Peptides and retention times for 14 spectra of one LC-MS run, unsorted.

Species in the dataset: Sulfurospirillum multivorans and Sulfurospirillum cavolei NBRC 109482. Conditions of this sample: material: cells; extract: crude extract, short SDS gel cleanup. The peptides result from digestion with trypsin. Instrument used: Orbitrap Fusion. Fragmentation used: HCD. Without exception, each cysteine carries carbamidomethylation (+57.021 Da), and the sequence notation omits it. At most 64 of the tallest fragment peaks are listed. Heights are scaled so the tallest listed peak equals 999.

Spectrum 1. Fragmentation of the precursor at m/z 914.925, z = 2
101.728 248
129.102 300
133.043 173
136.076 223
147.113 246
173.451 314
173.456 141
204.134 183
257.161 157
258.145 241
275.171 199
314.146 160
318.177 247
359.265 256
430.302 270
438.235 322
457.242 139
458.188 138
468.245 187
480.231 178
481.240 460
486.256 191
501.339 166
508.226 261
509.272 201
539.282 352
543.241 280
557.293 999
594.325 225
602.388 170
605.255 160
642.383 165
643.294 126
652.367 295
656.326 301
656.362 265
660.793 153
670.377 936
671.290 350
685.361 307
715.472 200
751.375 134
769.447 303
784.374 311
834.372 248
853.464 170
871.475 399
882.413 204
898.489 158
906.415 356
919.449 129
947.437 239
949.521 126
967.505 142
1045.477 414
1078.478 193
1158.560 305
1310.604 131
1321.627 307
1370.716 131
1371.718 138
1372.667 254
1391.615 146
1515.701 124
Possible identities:
  NAQGHYLYMNQAYQK	99%
What each peak is:
y(1) 147.113
y(2) 275.171
y(3) 438.235
y(4) 509.272
y(6) 751.375
y(7) 882.413
y(8) 1045.477
y(9) 1158.560
y(10) 1321.627
y(12) 1515.701
b(3) 314.146
b(5) 508.226
b(6) 671.290
b(7) 784.374
b(8) 947.437
b(9) 1078.478
b(11)^2 660.793
b(12) 1391.615
y(1)-H2O 129.102
y(2)-H2O 257.161
y(2)-NH3 258.145
a(5) 480.231
a(6) 643.294
p-NH3^2 906.415
imm. Y 136.076
RT: 35.8 min

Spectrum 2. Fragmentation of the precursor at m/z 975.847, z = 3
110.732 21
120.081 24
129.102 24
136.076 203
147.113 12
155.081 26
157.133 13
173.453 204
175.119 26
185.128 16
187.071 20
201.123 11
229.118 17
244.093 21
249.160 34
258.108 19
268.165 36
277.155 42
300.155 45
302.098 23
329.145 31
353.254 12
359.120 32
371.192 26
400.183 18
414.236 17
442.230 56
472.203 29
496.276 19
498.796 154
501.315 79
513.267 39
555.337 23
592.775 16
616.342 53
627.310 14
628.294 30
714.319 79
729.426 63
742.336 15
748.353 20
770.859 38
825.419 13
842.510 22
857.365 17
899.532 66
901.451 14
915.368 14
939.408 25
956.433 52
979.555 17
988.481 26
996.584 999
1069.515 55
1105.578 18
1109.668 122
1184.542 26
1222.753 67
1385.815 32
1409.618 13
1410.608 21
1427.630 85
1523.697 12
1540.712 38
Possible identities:
  ALDAAANDDVIDADGLYLLPGLIDLNVR	99%
What each peak is:
y(1) 175.119
y(4) 501.315
y(5) 616.342
y(6) 729.426
y(7) 842.510
y(8) 899.532
y(9) 996.584
y(9)^2 498.796
y(10) 1109.668
y(10)^2 555.337
y(11) 1222.753
y(12) 1385.815
b(2) 185.128
b(3) 300.155
b(4) 371.192
b(5) 442.230
b(6) 513.267
b(7) 627.310
b(8) 742.336
b(9) 857.365
b(10) 956.433
b(11) 1069.515
b(12) 1184.542
b(15) 1427.630
b(16) 1540.712
y(9)-NH3 979.555
b(10)-NH3 939.408
b(15)-H2O 1409.618
b(15)-NH3 1410.608
b(16)-NH3 1523.697
a(2) 157.133
a(5) 414.236
internal PG 155.081
internal DA 187.071
internal LD-CO 201.123
internal LD 229.118
internal ADG 244.093
internal LY-CO 249.160
internal DAA 258.108
internal LPG 268.165
internal LY 277.155
internal DAD 302.098
internal DAAA 329.145
internal DADG 359.120
internal PGLID 496.276
imm. Y 136.076
RT: 101.6 min

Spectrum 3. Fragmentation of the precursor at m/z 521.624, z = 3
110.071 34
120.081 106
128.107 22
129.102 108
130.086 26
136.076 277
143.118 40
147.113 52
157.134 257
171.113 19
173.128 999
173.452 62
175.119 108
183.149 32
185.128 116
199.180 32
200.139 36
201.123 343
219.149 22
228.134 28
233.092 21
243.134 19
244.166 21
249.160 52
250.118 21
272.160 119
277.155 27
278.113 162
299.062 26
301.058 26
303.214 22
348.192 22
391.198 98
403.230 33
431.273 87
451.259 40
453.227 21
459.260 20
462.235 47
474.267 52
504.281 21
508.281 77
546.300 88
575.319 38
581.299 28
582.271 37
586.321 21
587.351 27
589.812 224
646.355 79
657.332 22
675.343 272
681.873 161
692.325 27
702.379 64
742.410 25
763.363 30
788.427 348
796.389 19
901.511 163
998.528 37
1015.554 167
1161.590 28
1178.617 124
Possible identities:
  SLAIYNLLEDQKR	99%
What each peak is:
y(1) 175.119
y(2) 303.214
y(3) 431.273
y(4) 546.300
y(5) 675.343
y(6) 788.427
y(7) 901.511
y(7)^2 451.259
y(8) 1015.554
y(8)^2 508.281
y(9) 1178.617
y(9)^2 589.812
y(10)^2 646.355
y(11)^2 681.873
b(2) 201.123
b(3) 272.160
y(5)-H2O 657.332
y(8)-NH3 998.528
y(9)-NH3 1161.590
y(9)-NH3^2 581.299
a(2) 173.128
a(3) 244.166
internal LA-CO 157.134
internal LA 185.128
internal NL-CO 200.139
internal NL 228.134
internal LE 243.134
internal IY-CO 249.160
internal YN-CO 250.118
internal IY 277.155
internal YN 278.113
internal AIY 348.192
internal IYN 391.198
internal AIYN 462.235
internal IYNL 504.281
imm. Y 136.076
RT: 57.7 min

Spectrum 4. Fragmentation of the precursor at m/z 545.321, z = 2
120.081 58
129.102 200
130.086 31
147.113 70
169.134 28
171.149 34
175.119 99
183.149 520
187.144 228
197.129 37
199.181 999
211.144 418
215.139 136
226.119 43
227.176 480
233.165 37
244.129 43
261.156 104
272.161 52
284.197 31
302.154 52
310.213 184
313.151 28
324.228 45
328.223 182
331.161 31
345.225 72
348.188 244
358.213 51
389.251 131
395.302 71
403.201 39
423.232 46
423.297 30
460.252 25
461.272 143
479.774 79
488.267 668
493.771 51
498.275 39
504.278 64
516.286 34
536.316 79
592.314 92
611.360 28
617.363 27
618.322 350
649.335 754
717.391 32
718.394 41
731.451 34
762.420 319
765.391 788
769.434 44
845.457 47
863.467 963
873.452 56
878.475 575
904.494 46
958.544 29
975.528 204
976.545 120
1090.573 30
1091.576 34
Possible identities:
  LLTLGMLSNK	99%
What each peak is:
y(1) 147.113
y(2) 261.156
y(3) 348.188
y(4) 461.272
y(5) 592.314
y(6) 649.335
y(7) 762.420
y(8) 863.467
y(9) 976.545
b(2) 227.176
b(3) 328.223
y(1)-H2O 129.102
y(1)-NH3 130.086
y(2)-NH3 244.129
y(3)-NH3 331.161
y(8)-H2O 845.457
y(8)-H2O^2 423.232
y(9)-H2O 958.544
y(9)-H2O^2 479.774
b(3)-H2O 310.213
b(4)-H2O 423.297
b(6)-H2O 611.360
a(2) 199.181
p-H2O^2 536.316
internal LT-CO 187.144
internal LT-H2O 197.129
internal LT 215.139
internal TLG 272.161
internal LGM 302.154
internal TLGM 403.201
Apparently also in the isolation window: LPLFNDTLR [z=2] - y(1) 175.119, b(2) 211.144, b(3) 324.228, y(3) 389.251, y(4) 504.278, y(5) 618.322, y(6) 765.391, y(7) 878.475, y(8) 975.528
RT: 56.3 min

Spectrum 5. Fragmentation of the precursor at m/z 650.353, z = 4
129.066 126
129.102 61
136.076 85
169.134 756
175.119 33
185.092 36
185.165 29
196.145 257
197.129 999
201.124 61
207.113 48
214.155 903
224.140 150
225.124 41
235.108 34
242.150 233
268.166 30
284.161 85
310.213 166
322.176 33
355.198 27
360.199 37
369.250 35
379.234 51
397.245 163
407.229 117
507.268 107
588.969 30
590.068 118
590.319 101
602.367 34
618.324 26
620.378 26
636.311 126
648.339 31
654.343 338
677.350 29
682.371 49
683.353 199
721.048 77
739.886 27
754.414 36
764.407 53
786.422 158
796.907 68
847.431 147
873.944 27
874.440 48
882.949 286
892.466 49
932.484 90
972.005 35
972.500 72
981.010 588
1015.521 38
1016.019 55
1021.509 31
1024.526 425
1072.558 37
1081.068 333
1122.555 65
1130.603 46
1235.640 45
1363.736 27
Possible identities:
  QIPVISPVATNDKLTEQKEFANR	99%
What each peak is:
y(1) 175.119
y(3) 360.199
y(4) 507.268
y(5) 636.311
y(6) 764.407
y(7) 892.466
y(8) 1021.509
y(9) 1122.555
y(10)^2 618.324
y(12)^2 739.886
y(13)^2 796.907
y(14)^2 847.431
y(15)^2 882.949
y(15)^3 588.969
y(16)^2 932.484
y(17)^2 981.010
y(17)^3 654.343
y(18)^2 1024.526
y(18)^3 683.353
y(19)^2 1081.068
y(19)^3 721.048
y(20)^2 1130.603
y(21)^3 786.422
y(21)^4 590.068
b(2) 242.150
y(15)-H2O^2 873.944
y(17)-H2O^2 972.005
y(17)-NH3^2 972.500
y(18)-H2O^2 1015.521
y(18)-NH3^2 1016.019
y(19)-NH3^2 1072.558
b(2)-H2O 224.140
b(2)-NH3 225.124
b(3)-NH3 322.176
b(6)-H2O 620.378
a(2) 214.155
internal PV-CO 169.134
internal SP 185.092
internal PV 197.129
internal IS 201.124
internal PVA 268.166
internal SPV 284.161
internal IPV 310.213
internal SPVA 355.198
internal PVIS 397.245
y(21)^4+i 590.319
y(15)-H2O^2+i 874.440
RT: 48.8 min

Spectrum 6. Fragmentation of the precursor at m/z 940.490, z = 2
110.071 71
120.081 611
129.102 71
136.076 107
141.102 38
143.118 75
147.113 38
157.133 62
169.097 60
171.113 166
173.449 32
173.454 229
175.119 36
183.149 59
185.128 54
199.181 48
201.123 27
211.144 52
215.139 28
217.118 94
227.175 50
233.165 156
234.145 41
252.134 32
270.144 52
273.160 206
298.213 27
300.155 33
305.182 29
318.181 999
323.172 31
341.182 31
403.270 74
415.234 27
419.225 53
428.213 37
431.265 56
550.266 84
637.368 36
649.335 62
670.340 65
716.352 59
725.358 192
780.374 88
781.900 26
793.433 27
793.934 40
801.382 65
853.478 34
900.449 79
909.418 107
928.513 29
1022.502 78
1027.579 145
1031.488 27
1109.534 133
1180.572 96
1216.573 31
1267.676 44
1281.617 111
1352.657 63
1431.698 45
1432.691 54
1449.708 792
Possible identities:
  GIFIPATASLEMVMNASK	99%
What each peak is:
y(1) 147.113
y(2) 234.145
y(3) 305.182
y(4) 419.225
y(5) 550.266
y(6) 649.335
y(7) 780.374
y(8) 909.418
y(9) 1022.502
y(10) 1109.534
y(11) 1180.572
y(12) 1281.617
y(13) 1352.657
y(14) 1449.708
y(14)^2 725.358
y(15)^2 781.900
b(2) 171.113
b(3) 318.181
b(4) 431.265
y(1)-H2O 129.102
y(2)-NH3 217.118
y(14)-H2O 1431.698
y(14)-NH3 1432.691
y(14)-H2O^2 716.352
a(2) 143.118
a(4) 403.270
internal PA-CO 141.102
internal PA 169.097
internal IP-CO 183.149
internal SL 201.123
internal IP 211.144
internal PAT-H2O 252.134
internal PAT 270.144
internal PATA 341.182
internal PATAS 428.213
imm. F 120.081
RT: 83.4 min

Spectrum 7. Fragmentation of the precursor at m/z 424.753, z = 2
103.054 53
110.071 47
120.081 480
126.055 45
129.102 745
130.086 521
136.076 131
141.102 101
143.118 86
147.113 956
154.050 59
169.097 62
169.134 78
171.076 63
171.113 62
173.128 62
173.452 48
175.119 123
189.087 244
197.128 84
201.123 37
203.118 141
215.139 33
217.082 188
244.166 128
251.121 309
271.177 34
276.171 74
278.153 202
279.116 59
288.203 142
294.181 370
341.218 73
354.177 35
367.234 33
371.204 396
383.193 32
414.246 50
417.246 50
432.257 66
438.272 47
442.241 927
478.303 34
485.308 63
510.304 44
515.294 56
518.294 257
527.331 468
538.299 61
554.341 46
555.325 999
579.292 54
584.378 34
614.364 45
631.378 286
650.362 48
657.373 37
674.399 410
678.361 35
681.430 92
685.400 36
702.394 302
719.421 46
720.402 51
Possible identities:
  RVDAIFK	98%
What each peak is:
y(1) 147.113
y(2) 294.181
y(4) 478.303
b(3) 371.204
b(4) 442.241
b(5) 555.325
b(6) 702.394
y(1)-H2O 129.102
y(1)-NH3 130.086
y(2)-H2O 276.171
b(3)-NH3 354.177
b(5)-NH3 538.299
a(4) 414.246
a(5) 527.331
a(6) 674.399
imm. F 120.081
RT: 26.8 min

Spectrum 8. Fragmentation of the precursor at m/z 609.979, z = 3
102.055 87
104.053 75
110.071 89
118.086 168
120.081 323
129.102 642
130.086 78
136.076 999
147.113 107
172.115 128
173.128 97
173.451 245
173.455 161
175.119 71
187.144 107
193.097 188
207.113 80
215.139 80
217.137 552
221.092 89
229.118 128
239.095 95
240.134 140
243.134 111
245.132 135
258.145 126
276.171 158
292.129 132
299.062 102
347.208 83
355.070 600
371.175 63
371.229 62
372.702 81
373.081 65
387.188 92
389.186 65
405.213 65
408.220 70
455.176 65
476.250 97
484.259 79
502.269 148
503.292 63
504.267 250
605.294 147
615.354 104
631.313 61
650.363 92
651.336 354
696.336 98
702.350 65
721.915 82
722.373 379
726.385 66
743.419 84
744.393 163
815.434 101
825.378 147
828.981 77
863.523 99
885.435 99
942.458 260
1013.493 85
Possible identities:
  MIGSLLEAAGYAFKEEV	99%
What each peak is:
y(1) 118.086
y(4) 504.267
y(5) 651.336
y(6) 722.373
y(7) 885.435
y(8) 942.458
y(9) 1013.493
b(2) 245.132
b(4) 389.186
b(5) 502.269
b(6) 615.354
b(7) 744.393
b(8) 815.434
y(2)-H2O 229.118
b(4)-H2O 371.175
b(5)-H2O 484.259
b(7)-H2O 726.385
a(2) 217.137
internal GY-CO 193.097
internal LE-CO 215.139
internal GY 221.092
internal KE-H2O 240.134
internal LE 243.134
internal KE 258.145
internal FK 276.171
internal AGY 292.129
internal AFK 347.208
internal IGSL 371.229
internal KEE 387.188
internal FKE 405.213
internal AFKE 476.250
imm. E 102.055
imm. M 104.053
imm. F 120.081
imm. Y 136.076
RT: 87.4 min

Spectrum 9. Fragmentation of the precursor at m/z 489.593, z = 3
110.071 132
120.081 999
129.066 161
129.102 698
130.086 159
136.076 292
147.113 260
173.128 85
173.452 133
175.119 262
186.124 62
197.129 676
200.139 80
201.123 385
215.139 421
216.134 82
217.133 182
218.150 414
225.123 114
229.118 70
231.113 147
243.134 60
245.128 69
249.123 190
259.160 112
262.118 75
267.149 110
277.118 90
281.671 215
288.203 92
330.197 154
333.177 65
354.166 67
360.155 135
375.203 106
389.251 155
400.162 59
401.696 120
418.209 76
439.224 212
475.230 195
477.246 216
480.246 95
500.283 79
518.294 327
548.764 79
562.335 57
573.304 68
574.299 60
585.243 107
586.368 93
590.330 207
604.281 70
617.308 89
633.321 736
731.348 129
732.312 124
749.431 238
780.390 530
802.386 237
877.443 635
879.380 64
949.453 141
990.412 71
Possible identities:
  SKNFLPFDETLR	99%
What each peak is:
y(1) 175.119
y(2) 288.203
y(3) 389.251
y(4) 518.294
y(5) 633.321
y(6) 780.390
y(7) 877.443
y(7)^2 439.224
b(2) 216.134
b(4) 477.246
b(5) 590.330
y(3)-H2O^2 186.124
y(4)-H2O 500.283
b(5)-NH3 573.304
a(5) 562.335
internal PFD 360.155
internal NFL 375.203
imm. F 120.081
RT: 53.3 min

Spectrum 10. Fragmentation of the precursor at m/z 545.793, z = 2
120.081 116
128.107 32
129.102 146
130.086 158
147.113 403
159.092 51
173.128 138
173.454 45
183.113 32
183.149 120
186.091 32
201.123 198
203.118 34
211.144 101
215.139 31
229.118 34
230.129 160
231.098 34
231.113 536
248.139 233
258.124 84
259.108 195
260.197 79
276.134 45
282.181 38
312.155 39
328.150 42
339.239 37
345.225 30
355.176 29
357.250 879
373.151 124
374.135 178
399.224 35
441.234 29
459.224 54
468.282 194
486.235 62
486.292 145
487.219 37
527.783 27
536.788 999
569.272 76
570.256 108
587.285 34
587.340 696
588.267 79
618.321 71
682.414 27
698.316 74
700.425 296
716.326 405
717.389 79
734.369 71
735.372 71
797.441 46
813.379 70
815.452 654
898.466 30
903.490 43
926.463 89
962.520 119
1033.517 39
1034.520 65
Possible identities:
  QFDLTEPIK	99%
What each peak is:
y(1) 147.113
y(2) 260.197
y(3) 357.250
y(4) 486.292
y(5) 587.340
y(6) 700.425
y(7) 815.452
y(8) 962.520
b(2) 276.134
y(1)-H2O 129.102
y(1)-NH3 130.086
y(3)-H2O 339.239
y(4)-H2O 468.282
y(6)-H2O 682.414
y(7)-H2O 797.441
y(7)-H2O^2 399.224
b(2)-H2O 258.124
b(2)-NH3 259.108
b(3)-H2O 373.151
b(3)-NH3 374.135
b(4)-H2O 486.235
b(4)-NH3 487.219
b(5)-H2O 587.285
b(5)-NH3 588.267
b(6)-H2O 716.326
b(7)-H2O 813.379
b(8)-H2O 926.463
a(2) 248.139
p-H2O^2 536.788
internal PI-CO 183.149
internal DL-CO 201.123
internal PI 211.144
internal LT 215.139
internal DL 229.118
internal TE 231.098
internal TEP 328.150
internal LTEP 441.234
imm. F 120.081
RT: 48.4 min

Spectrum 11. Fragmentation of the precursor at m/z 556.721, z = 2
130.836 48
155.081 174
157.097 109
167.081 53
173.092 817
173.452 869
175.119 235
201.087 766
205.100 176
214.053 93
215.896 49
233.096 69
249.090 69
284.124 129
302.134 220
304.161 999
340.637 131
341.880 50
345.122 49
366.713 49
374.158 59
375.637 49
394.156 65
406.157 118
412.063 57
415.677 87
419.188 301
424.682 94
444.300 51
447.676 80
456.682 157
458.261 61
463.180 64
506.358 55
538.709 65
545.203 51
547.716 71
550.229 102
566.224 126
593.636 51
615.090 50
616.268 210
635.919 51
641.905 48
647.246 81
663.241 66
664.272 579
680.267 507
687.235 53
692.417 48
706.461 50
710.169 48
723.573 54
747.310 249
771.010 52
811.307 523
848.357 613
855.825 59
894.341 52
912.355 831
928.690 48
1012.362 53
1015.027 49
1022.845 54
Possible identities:
  AETMNM[Oxidation]DER	85%
  AETM[Oxidation]NMDER	10%
Same sequence; the site is what is uncertain.
What each peak is for the first candidate:
y(1) 175.119
y(2) 304.161
y(3) 419.188
y(4) 566.224
y(5) 680.267
y(5)^2 340.637
y(6) 811.307
y(6)^2 406.157
y(7) 912.355
y(7)^2 456.682
b(2) 201.087
b(3) 302.134
y(5)-CH4SO 616.268
y(5)-NH3 663.241
y(6)-CH4SO 747.310
y(6)-CH4SO^2 374.158
y(7)-CH4SO 848.357
y(7)-H2O 894.341
y(7)-CH4SO^2 424.682
y(7)-H2O^2 447.676
b(3)-H2O 284.124
a(2) 173.092
p-H2O^2 547.716
internal TM-CO 205.100
internal TM 233.096
RT: 16.6 min

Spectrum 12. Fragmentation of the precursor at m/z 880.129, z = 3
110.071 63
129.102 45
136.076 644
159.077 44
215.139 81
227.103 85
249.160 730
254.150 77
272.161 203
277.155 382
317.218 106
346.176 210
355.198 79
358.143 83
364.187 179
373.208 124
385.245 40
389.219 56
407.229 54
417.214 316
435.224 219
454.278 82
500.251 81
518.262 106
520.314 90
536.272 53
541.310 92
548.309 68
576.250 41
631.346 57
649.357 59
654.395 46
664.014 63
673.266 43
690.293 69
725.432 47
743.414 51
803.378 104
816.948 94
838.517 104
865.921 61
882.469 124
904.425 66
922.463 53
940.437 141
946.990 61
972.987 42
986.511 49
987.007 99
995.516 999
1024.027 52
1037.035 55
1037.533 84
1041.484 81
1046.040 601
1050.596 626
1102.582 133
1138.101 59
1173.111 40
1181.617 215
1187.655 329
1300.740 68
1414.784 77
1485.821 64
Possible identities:
  YLSAITPEMFANIHPDLALSHGIK	99%
What each peak is:
y(3) 317.218
y(4) 454.278
y(5) 541.310
y(6) 654.395
y(7) 725.432
y(8) 838.517
y(10) 1050.596
y(11) 1187.655
y(12) 1300.740
y(13) 1414.784
y(14) 1485.821
y(14)^2 743.414
y(15)^2 816.948
y(16)^2 882.469
y(17)^2 946.990
y(18)^2 995.516
y(19)^2 1046.040
y(20)^2 1102.582
y(21)^2 1138.101
y(22)^2 1181.617
b(2) 277.155
b(3) 364.187
b(4) 435.224
b(5) 548.309
b(6) 649.357
y(1)-H2O 129.102
y(18)-H2O^2 986.511
y(18)-NH3^2 987.007
y(19)-H2O^2 1037.035
y(19)-NH3^2 1037.533
y(22)-NH3^2 1173.111
b(3)-H2O 346.176
b(4)-H2O 417.214
b(6)-H2O 631.346
a(2) 249.160
a(4) 407.229
a(5) 520.314
internal SA 159.077
internal IT 215.139
internal PE 227.103
internal LSA-H2O 254.150
internal LSA 272.161
internal PEM 358.143
internal SAIT 373.208
internal LSAI 385.245
internal PEMFA 576.250
internal PEMFAN 690.293
imm. H 110.071
imm. Y 136.076
RT: 73.1 min

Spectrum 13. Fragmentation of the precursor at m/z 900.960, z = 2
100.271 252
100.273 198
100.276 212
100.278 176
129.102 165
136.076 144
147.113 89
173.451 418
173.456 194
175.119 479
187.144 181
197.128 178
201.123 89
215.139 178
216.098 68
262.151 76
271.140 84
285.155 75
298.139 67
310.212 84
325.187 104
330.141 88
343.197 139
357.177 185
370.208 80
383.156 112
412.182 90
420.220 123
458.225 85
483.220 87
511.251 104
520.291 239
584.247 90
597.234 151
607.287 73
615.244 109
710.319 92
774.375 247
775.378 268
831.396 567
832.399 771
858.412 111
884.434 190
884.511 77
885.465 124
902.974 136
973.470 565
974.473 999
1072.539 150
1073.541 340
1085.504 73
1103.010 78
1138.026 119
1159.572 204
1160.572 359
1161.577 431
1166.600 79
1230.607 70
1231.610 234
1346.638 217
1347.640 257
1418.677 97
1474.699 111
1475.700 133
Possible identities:
  ITLGADASVAAGPAGESASR	99%
What each peak is:
y(1) 175.119
y(2) 262.151
y(4) 420.220
y(8) 774.375
y(9) 831.396
y(11) 973.470
y(12) 1072.539
y(13) 1159.572
y(14) 1230.607
b(2) 215.139
b(2)-H2O 197.128
b(3)-H2O 310.212
a(2) 187.144
internal TLGA 343.197
internal LGAD 357.177
RT: 44.1 min

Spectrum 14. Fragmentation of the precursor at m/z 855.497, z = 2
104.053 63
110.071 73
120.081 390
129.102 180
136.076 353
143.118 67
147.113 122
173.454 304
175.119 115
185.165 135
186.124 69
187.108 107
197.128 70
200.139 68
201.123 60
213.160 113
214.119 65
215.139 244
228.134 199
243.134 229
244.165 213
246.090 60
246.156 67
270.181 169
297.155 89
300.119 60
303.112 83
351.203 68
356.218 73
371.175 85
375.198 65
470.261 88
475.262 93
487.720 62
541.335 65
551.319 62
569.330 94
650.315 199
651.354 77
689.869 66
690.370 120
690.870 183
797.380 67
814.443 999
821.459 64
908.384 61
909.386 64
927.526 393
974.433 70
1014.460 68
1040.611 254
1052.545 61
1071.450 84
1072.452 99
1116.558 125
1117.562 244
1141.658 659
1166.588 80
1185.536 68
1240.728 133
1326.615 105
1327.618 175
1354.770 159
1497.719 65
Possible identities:
  EIINVTLLPLESVNR	99%
What each peak is:
y(1) 175.119
y(4) 475.262
y(7) 814.443
y(8) 927.526
y(9) 1040.611
y(10) 1141.658
y(11) 1240.728
y(12) 1354.770
b(2) 243.134
b(3) 356.218
b(4) 470.261
b(5) 569.330
b(5)-H2O 551.319
a(2) 215.139
a(5) 541.335
RT: 76.1 min